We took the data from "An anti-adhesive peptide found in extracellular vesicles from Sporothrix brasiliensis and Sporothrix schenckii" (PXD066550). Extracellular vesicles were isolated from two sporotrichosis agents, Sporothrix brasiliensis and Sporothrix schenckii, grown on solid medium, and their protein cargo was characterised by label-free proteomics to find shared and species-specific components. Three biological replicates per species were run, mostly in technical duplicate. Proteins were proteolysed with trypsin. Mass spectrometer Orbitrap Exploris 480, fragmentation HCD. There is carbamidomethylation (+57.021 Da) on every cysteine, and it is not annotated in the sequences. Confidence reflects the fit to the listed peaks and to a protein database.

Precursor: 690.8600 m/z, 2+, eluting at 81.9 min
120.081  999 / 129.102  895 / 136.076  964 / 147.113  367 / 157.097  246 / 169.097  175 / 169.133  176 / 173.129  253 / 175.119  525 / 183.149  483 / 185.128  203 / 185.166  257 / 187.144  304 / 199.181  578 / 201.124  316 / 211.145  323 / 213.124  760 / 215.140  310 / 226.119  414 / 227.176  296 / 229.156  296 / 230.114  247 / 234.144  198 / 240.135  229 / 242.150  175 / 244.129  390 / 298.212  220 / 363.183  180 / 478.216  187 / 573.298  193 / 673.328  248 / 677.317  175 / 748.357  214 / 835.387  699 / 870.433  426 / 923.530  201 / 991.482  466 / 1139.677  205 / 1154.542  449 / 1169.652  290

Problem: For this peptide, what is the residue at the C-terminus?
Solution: Arginine [R].

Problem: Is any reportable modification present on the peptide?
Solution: No, none.

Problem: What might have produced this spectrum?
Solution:
1. LLYGVSAMQGWR	confident, 99%

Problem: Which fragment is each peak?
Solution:
ion	m/z
imm(Y)	136.076
y7	835.387
a2	199.181
y1	175.119
y9	991.482
y10	1154.542
internal GVS-H2O	226.119
internal GVS	244.129
b2	227.176
y6	748.357
y5	677.317

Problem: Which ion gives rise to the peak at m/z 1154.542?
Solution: The ion y10 accounts for m/z 1154.542: the last 10 residues (YGVSAMQGWR), charge 1+.

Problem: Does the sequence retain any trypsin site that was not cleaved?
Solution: Zero.

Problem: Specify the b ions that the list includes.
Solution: b2.